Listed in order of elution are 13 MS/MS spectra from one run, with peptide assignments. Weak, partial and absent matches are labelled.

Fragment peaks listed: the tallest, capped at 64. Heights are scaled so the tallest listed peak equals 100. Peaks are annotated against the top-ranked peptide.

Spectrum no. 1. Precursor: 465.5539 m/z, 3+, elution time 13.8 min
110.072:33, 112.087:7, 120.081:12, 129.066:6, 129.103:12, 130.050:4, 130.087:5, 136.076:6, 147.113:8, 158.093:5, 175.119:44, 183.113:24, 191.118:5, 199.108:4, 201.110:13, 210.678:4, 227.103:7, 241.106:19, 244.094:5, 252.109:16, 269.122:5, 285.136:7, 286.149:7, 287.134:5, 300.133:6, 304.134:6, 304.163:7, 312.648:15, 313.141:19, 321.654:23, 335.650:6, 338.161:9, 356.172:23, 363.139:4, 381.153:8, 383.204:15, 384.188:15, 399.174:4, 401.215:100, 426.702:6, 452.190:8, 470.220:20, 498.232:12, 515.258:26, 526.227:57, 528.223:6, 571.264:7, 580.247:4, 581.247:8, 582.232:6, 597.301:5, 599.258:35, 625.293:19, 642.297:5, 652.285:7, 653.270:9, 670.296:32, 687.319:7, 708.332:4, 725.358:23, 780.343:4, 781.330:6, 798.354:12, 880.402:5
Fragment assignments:
| m/z | ion |
|---|---|
| 175.119 | y1+ |
| 304.163 | y2+ |
| 401.215 | y3+ |
| 201.110 | y3++ |
| 515.258 | y4+ |
| 725.358 | y6+ |
| 356.172 | b3+ |
| 470.220 | b4+ |
| 599.258 | b5+ |
| 300.133 | b5++ |
| 670.296 | b6+ |
| 335.650 | b6++ |
| 781.330 | b7+ |
| 880.402 | b8+ |
| 158.093 | y1-NH3+ |
| 286.149 | y2-H2O+ |
| 287.134 | y2-NH3+ |
| 383.204 | y3-H2O+ |
| 384.188 | y3-NH3+ |
| 498.232 | y4-NH3+ |
| 597.301 | y5-NH3+ |
| 708.332 | y6-NH3+ |
| 338.161 | b3-H2O+ |
| 581.247 | b5-H2O+ |
| 582.232 | b5-NH3+ |
| 652.285 | b6-H2O+ |
| 653.270 | b6-NH3+ |
| 191.118 | a2+ |
| 571.264 | a5+ |
| 642.297 | a6+ |
| 199.108 | internal PE-CO |
| 227.103 | internal PE |
| 244.094 | internal NE |
| 252.109 | internal HN |
| 285.136 | internal FH |
| 363.139 | internal HNE-H2O |
| 381.153 | internal HNE |
| 452.190 | internal HNEA |
| 528.223 | internal FHNE |
| 110.072 | imm. H |
| 112.087 | imm. R-NH3 |
| 120.081 | imm. F |
Peptide matches:
#1 AFHNEAQ(-17.03)VNPER	25%
#2 AFHNEAQVN(-17.03)PER	25%
The fragments leave the site open.

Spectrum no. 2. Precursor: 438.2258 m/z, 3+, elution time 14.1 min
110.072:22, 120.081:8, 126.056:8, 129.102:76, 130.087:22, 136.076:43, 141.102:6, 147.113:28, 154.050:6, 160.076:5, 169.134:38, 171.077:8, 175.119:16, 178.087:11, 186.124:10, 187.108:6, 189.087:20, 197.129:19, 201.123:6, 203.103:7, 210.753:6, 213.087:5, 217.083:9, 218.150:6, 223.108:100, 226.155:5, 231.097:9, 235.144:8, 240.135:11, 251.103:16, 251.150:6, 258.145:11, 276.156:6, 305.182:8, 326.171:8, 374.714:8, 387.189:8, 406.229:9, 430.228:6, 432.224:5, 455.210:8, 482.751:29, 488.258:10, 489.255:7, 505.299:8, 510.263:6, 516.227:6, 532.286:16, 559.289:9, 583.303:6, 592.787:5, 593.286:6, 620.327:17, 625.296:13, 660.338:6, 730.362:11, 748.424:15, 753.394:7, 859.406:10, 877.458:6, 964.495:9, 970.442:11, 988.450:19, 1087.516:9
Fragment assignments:
| m/z | ion |
|---|---|
| 147.113 | y1+ |
| 276.156 | y2+ |
| 203.103 | y3++ |
| 730.362 | y6+ |
| 859.406 | y7+ |
| 988.450 | y8+ |
| 1087.516 | y9+ |
| 592.787 | y10++ |
| 226.155 | b2+ |
| 583.303 | b5+ |
| 129.102 | y1-H2O+ |
| 130.087 | y1-NH3+ |
| 258.145 | y2-H2O+ |
| 387.189 | y3-H2O+ |
| 516.227 | y4-H2O+ |
| 970.442 | y8-H2O+ |
| 432.224 | parent-H2O+++ |
| 326.171 | internal PVE |
| 593.286 | y10++ iso1 |
Peptide matches:
#1 KPVEELT(-18.01)EEEK	25%
#2 KPVEELTE(-18.01)EEK	20%
#3 KPVEELTEEE(-18.01)K	20%
#4 KPVEELTEE(-18.01)EK	20%
The fragments leave the site open.

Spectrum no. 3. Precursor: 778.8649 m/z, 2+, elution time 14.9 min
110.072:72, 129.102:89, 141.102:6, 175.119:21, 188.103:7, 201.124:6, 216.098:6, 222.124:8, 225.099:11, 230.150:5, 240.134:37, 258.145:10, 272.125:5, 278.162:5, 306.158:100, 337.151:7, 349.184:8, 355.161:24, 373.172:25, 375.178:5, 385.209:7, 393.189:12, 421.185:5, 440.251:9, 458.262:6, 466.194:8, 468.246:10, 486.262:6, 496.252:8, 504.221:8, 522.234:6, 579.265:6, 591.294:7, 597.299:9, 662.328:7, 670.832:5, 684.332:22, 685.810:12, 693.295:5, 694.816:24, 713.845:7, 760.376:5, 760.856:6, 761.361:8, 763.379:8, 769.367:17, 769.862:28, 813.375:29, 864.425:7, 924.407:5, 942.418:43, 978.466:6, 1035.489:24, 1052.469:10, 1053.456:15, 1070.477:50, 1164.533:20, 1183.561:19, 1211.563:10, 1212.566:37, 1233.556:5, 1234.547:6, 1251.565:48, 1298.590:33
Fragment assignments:
| m/z | ion |
|---|---|
| 175.119 | y1+ |
| 421.185 | y3+ |
| 591.294 | y5+ |
| 662.328 | y6+ |
| 763.379 | y7+ |
| 864.425 | y8+ |
| 978.466 | y9+ |
| 1035.489 | y10+ |
| 1164.533 | y11+ |
| 694.816 | y13++ |
| 306.158 | b3+ |
| 393.189 | b4+ |
| 522.234 | b5+ |
| 693.295 | b7+ |
| 1251.565 | b13+ |
| 685.810 | y13-H2O++ |
| 375.178 | b4-H2O+ |
| 504.221 | b5-H2O+ |
| 1233.556 | b13-H2O+ |
| 1234.547 | b13-NH3+ |
| 141.102 | a2+ |
| 278.162 | a3+ |
| 769.862 | parent-H2O++ |
| 188.103 | internal NT-CO |
| 216.098 | internal NT |
| 225.099 | internal HS |
| 110.072 | imm. H |
Peptide matches:
#1 (+26.02)-AAHSEGNTTAGLDMR	85%
Probable co-eluting peptide: EKDIQEESTFSSR (2+, m/z 778.37): b2+ 258.145, y3+ 349.184, b3+ 373.172, y4+ 496.252, y5+ 597.299, y6+ 684.332, y7+ 813.375, y8+ 942.418, y9+ 1070.477, y10+ 1183.561, y11+ 1298.590

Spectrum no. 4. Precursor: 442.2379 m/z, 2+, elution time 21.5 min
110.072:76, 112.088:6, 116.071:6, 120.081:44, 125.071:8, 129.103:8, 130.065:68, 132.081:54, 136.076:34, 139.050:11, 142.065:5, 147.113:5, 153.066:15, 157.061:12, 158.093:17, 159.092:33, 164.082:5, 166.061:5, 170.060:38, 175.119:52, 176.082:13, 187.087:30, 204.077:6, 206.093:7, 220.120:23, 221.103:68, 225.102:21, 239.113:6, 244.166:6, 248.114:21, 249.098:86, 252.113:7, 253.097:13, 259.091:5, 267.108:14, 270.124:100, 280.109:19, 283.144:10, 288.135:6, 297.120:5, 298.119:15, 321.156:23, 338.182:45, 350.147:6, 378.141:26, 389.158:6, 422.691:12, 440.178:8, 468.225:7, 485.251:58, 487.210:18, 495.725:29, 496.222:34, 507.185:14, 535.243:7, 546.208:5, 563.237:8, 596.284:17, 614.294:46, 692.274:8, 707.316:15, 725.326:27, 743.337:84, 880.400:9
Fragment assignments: none made
Peptide matches: not identified

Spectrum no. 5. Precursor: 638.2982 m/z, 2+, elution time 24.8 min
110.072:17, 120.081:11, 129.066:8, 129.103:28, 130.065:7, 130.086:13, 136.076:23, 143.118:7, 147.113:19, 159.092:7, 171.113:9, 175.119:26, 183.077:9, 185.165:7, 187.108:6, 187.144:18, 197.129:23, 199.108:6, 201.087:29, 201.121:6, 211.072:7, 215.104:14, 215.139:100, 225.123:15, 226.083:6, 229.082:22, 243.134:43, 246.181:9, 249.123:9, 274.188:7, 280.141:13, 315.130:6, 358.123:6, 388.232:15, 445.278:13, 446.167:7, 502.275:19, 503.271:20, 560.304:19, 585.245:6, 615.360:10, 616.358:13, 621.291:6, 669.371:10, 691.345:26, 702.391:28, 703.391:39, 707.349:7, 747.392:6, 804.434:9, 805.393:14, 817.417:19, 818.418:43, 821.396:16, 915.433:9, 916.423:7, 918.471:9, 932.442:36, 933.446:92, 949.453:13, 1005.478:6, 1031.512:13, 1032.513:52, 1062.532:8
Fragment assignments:
| m/z | ion |
|---|---|
| 147.113 | y1+ |
| 246.181 | y2+ |
| 445.278 | y4+ |
| 560.304 | y5+ |
| 691.345 | y6+ |
| 804.434 | y7+ |
| 918.471 | y8+ |
| 229.082 | b2+ |
| 358.123 | b3+ |
| 585.245 | b5+ |
| 129.103 | y1-H2O+ |
| 130.086 | y1-NH3+ |
| 211.072 | b2-H2O+ |
| 201.087 | a2+ |
Peptide matches:
#1 (+42.01)-GEENLMDAQVK	85%

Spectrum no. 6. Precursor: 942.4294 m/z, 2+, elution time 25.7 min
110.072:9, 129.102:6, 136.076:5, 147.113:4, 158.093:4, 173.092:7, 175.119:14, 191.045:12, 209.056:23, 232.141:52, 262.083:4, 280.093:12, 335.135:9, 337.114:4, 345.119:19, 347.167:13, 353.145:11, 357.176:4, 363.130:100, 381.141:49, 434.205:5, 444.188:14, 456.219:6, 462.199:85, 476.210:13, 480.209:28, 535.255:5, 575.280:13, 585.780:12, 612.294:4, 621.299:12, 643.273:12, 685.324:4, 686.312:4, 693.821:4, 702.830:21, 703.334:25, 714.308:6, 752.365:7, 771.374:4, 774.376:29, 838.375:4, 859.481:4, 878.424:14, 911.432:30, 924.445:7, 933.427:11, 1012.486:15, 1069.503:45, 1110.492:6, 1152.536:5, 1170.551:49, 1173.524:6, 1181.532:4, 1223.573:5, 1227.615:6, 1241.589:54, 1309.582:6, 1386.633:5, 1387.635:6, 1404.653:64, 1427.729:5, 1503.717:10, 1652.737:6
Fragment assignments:
| m/z | ion |
|---|---|
| 175.119 | y1+ |
| 232.141 | y2+ |
| 347.167 | y3+ |
| 476.210 | y4+ |
| 575.280 | y5+ |
| 703.334 | y6+ |
| 774.376 | y7+ |
| 911.432 | y8+ |
| 1012.486 | y9+ |
| 1069.503 | y10+ |
| 535.255 | y10++ |
| 1170.551 | y11+ |
| 585.780 | y11++ |
| 1241.589 | y12+ |
| 621.299 | y12++ |
| 1404.653 | y13+ |
| 702.830 | y13++ |
| 1503.717 | y14+ |
| 752.365 | y14++ |
| 209.056 | b2+ |
| 280.093 | b3+ |
| 381.141 | b4+ |
| 480.209 | b5+ |
| 643.273 | b6+ |
| 714.308 | b7+ |
| 1110.492 | b11+ |
| 1181.532 | b12+ |
| 1309.582 | b13+ |
| 158.093 | y1-NH3+ |
| 685.324 | y6-H2O+ |
| 686.312 | y6-NH3+ |
| 1152.536 | y11-H2O+ |
| 1223.573 | y12-H2O+ |
| 612.294 | y12-H2O++ |
| 1386.633 | y13-H2O+ |
| 1387.635 | y13-NH3+ |
| 693.821 | y13-H2O++ |
| 191.045 | b2-H2O+ |
| 262.083 | b3-H2O+ |
| 363.130 | b4-H2O+ |
| 462.199 | b5-H2O+ |
| 353.145 | a4+ |
| 933.427 | parent-H2O++ |
| 173.092 | internal AT |
| 357.176 | internal QVE |
| 110.072 | imm. H |
| 136.076 | imm. Y |
Peptide matches:
#1 EGATVYATGTHAQVEDGR with a sodium ion in place of a proton (+21.982 Da) (unlocalised)	90%

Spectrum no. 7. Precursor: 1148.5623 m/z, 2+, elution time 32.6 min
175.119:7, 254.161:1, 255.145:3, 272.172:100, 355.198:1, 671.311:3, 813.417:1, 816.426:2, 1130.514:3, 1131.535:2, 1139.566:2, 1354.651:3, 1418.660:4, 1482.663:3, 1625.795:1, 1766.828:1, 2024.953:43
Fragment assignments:
| m/z | ion |
|---|---|
| 175.119 | y1+ |
| 272.172 | y2+ |
| 813.417 | y17++ |
| 671.311 | b6+ |
| 2024.953 | b21+ |
| 254.161 | y2-H2O+ |
| 255.145 | y2-NH3+ |
| 1139.566 | parent-H2O++ |
| 355.198 | internal PASV |
Peptide matches:
#1 Q(-17.03)QTSSRPPASVGELSSSGLGDPR	20%
#2 QQ(-17.03)TSSRPPASVGELSSSGLGDPR	20%
The fragments leave the site open.

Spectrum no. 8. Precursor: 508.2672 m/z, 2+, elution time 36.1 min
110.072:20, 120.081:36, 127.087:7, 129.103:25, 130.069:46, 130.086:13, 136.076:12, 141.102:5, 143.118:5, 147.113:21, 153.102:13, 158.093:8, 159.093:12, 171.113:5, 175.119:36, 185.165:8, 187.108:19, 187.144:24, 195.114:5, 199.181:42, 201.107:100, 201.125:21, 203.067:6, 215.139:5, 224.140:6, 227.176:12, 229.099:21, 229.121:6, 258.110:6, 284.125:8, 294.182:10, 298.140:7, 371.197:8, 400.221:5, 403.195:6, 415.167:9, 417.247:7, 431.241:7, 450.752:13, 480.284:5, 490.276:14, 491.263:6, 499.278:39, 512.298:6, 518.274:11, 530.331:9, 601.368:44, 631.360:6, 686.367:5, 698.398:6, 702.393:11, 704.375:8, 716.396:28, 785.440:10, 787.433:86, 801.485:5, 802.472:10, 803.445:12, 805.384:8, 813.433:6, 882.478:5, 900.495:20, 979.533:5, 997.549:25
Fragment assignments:
| m/z | ion |
|---|---|
| 175.119 | y1+ |
| 417.247 | y3+ |
| 530.331 | y4+ |
| 601.368 | y5+ |
| 716.396 | y6+ |
| 787.433 | y7+ |
| 229.099 | b2+ |
| 415.167 | b4+ |
| 158.093 | y1-NH3+ |
| 400.221 | y3-NH3+ |
| 201.107 | a2+ |
| 258.110 | internal ADA |
| 371.197 | internal ADAL |
Peptide matches:
#1 (+26.02)-AMADALLER	85%

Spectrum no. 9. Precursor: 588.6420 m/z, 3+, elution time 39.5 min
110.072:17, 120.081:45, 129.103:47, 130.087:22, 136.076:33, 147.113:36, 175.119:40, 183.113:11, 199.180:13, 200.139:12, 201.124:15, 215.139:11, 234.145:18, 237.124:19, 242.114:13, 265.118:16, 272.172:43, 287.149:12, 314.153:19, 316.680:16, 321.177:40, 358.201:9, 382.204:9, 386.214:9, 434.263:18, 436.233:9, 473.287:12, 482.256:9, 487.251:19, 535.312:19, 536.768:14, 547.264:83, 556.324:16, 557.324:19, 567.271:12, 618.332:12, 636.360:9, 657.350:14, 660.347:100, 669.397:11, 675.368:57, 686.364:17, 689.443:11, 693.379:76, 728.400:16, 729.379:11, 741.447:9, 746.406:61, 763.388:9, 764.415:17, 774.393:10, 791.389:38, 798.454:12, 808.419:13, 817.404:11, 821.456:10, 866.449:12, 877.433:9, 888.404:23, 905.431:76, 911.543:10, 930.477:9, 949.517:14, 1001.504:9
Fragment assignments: none made
Peptide matches: no reliable match

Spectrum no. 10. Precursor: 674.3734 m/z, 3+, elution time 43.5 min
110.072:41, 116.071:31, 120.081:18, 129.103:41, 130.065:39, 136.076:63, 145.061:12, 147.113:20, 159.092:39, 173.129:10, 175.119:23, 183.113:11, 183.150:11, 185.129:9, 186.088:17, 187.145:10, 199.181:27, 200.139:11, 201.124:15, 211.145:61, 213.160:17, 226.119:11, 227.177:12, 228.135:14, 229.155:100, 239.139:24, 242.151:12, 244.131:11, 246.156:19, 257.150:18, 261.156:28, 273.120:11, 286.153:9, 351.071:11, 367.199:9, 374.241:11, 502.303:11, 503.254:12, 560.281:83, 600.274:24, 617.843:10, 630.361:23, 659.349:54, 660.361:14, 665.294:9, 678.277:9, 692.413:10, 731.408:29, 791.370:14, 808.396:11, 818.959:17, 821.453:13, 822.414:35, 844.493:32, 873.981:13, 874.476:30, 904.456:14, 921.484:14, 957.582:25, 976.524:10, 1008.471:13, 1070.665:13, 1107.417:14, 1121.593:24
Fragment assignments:
| m/z | ion |
|---|---|
| 147.113 | y1+ |
| 261.156 | y2+ |
| 374.241 | y3+ |
| 502.303 | y5+ |
| 630.361 | y7+ |
| 731.408 | y8+ |
| 844.493 | y9+ |
| 957.582 | y10+ |
| 1070.665 | y11+ |
| 818.959 | y16++ |
| 257.150 | b2+ |
| 129.103 | y1-H2O+ |
| 244.131 | y2-NH3+ |
| 873.981 | y17-H2O++ |
| 874.476 | y17-NH3++ |
| 239.139 | b2-H2O+ |
| 367.199 | b3-H2O+ |
| 116.071 | a1+ |
| 229.155 | a2+ |
| 186.088 | internal GAG |
| 242.151 | internal GAL |
| 110.072 | imm. H |
Peptide matches:
#1 (+42.01)-TIQVENSHLILTGAGALNK	85%

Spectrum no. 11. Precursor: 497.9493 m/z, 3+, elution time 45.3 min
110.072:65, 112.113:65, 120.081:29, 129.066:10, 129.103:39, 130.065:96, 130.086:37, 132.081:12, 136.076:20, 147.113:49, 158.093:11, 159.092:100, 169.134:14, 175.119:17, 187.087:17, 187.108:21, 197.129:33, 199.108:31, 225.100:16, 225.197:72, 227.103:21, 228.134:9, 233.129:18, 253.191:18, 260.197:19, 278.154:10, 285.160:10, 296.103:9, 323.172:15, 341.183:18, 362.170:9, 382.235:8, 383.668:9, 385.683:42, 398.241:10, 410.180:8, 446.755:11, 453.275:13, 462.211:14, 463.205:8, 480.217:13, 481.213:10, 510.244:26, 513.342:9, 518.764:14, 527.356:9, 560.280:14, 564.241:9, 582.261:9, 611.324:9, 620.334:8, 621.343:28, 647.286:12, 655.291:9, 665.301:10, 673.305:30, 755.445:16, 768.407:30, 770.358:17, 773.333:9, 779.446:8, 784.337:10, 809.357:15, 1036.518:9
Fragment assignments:
| m/z | ion |
|---|---|
| 147.113 | y1+ |
| 260.197 | y2+ |
| 513.342 | y5+ |
| 755.445 | y7+ |
| 446.755 | y8++ |
| 620.334 | y11++ |
| 253.191 | b2+ |
| 382.235 | b3+ |
| 453.275 | b4+ |
| 1036.518 | b9+ |
| 518.764 | b9++ |
| 129.103 | y1-H2O+ |
| 130.086 | y1-NH3+ |
| 611.324 | y11-H2O++ |
| 510.244 | b9-NH3++ |
| 112.113 | a1+ |
| 225.197 | a2+ |
| 110.072 | imm. H |
| 120.081 | imm. F |
Peptide matches:
#1 (+26.02)-LLEAFHNQGPVIK	85%

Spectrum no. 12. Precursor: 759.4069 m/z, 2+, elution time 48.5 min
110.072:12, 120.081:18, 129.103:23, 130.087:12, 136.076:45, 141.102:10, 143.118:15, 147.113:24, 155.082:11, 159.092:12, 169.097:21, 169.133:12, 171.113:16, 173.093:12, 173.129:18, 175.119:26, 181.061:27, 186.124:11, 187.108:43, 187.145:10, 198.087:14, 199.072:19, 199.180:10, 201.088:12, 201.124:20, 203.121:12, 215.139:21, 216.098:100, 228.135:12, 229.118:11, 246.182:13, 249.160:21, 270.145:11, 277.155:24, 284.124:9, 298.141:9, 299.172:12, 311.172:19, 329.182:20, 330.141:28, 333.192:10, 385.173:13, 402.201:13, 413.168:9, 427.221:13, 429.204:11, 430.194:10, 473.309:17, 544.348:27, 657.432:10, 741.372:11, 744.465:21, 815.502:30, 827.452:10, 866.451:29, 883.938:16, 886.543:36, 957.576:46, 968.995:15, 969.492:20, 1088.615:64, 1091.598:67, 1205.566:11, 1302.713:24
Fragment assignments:
| m/z | ion |
|---|---|
| 147.113 | y1+ |
| 246.182 | y2+ |
| 473.309 | y4+ |
| 544.348 | y5+ |
| 657.432 | y6+ |
| 744.465 | y7+ |
| 815.502 | y8+ |
| 886.543 | y9+ |
| 957.576 | y10+ |
| 1088.615 | y11+ |
| 1302.713 | y13+ |
| 216.098 | b2+ |
| 430.194 | b4+ |
| 129.103 | y1-H2O+ |
| 130.087 | y1-NH3+ |
| 198.087 | b2-H2O+ |
| 199.072 | b2-NH3+ |
| 413.168 | b4-NH3+ |
| 402.201 | a4+ |
| 299.172 | internal IAN |
Peptide matches:
#1 SQN(+0.98)VMAAASIANIVK	30%

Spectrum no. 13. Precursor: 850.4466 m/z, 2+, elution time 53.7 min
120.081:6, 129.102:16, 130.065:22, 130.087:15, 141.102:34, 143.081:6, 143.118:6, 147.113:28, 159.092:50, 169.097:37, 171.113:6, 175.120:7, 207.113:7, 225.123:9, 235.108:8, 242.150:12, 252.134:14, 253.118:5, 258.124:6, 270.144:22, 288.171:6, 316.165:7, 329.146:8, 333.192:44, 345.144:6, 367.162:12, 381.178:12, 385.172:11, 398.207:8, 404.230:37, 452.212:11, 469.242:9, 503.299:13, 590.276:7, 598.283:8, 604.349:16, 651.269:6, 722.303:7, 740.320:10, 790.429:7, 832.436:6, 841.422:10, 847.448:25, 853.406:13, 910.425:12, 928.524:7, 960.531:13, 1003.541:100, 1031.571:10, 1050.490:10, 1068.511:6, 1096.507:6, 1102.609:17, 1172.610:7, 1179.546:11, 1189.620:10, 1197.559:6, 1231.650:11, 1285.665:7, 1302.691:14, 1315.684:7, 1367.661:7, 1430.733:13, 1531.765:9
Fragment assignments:
| m/z | ion |
|---|---|
| 175.120 | y1+ |
| 1003.541 | y9+ |
| 1102.609 | y10+ |
| 1231.650 | y11+ |
| 1302.691 | y12+ |
| 1430.733 | y13+ |
| 270.144 | b2+ |
| 398.207 | b3+ |
| 469.242 | b4+ |
| 598.283 | b5+ |
| 832.436 | y7-NH3+ |
| 1285.665 | y12-NH3+ |
| 252.134 | b2-H2O+ |
| 253.118 | b2-NH3+ |
| 381.178 | b3-NH3+ |
| 452.212 | b4-NH3+ |
| 143.081 | a1+ |
| 242.150 | a2+ |
| 329.146 | internal QAE |
| 120.081 | imm. F |
Peptide matches:
#1 (+42.01)-QVQAEVPGSPIFVMR	30%

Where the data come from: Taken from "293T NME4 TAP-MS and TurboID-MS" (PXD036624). Sampled organism(s): Homo sapiens. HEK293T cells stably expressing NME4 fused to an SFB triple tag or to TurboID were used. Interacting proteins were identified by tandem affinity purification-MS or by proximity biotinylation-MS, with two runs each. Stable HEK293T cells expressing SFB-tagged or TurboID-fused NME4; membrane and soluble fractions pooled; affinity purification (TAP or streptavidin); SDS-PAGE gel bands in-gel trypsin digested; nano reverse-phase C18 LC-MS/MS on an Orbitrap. The peptides result from digestion with trypsin. Mass spectrometer: Q Exactive HF. Fragmentation method: HCD.